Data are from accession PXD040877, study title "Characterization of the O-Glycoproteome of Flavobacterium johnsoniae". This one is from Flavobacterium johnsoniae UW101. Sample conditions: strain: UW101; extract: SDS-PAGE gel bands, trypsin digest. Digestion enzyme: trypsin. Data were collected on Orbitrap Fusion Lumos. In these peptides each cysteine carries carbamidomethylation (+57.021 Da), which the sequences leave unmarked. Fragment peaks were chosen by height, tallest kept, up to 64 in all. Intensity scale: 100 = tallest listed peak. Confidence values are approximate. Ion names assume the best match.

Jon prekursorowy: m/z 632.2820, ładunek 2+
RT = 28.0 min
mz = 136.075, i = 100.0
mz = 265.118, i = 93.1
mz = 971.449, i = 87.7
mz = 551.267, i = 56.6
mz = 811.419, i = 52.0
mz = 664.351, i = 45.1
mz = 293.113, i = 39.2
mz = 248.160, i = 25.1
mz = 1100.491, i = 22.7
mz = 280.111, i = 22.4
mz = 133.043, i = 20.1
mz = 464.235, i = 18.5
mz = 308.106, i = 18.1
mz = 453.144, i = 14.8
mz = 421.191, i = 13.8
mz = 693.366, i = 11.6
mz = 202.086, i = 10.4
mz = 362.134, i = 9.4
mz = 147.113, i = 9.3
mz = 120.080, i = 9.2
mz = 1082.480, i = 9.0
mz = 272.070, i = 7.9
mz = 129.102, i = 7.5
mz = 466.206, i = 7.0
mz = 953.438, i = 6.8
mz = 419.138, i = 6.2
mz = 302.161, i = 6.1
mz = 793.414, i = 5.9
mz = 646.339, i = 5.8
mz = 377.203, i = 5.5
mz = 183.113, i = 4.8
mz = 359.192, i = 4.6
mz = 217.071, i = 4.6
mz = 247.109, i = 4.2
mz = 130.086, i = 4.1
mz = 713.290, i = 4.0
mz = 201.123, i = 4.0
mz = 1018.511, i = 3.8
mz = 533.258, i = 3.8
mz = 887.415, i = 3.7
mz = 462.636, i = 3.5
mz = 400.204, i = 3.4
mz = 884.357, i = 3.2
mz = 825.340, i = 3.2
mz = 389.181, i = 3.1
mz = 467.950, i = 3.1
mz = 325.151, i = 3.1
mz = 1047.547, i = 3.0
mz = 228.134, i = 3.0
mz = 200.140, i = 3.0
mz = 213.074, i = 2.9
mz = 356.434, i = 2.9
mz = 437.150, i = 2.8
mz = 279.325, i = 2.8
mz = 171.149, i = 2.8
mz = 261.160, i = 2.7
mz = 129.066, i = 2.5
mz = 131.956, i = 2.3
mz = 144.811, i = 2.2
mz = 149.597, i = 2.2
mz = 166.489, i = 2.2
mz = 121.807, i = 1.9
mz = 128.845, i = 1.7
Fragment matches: y1 +K 147.11; y2 +T 248.16; y3 +E 377.20; y4 +S 464.24; y5 +S 551.27; y6 +L 664.35; y7 +F 811.42; y8 +C 971.45; y9 +E 1100.49; b2 +YE 293.11; b3 +C 453.14; b5 +FL 713.29; y1-18 129.10; y1-17 130.09; y3-18 359.19; y5-18 533.26; y6-18 646.34; y7-18 793.41; y8-18 953.44; y9-18 1082.48; a2 265.12; int LS-18 183.11; int LS 201.12; int FL 261.16; int CF-28 280.11; int CF 308.11; int ECF-18 419.14; int CFL 421.19; int ECF 437.15; immonium F 120.08; immonium C(cam) 133.04; immonium Y 136.08
Best candidate: YECFLSSETK, 99%
PTMs: only the fixed ones; Formula: C55H82N12O20S; Calculated mass: 1262.5489 Da; Precursor error: +0.4 ppm; Matched intensity: 85%; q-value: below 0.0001; From protein: NAD-dependent epimerase/dehydratase (Fjoh_1200, A5FKP2); Residues: 201-210; Neutral mass: 1262.549 Da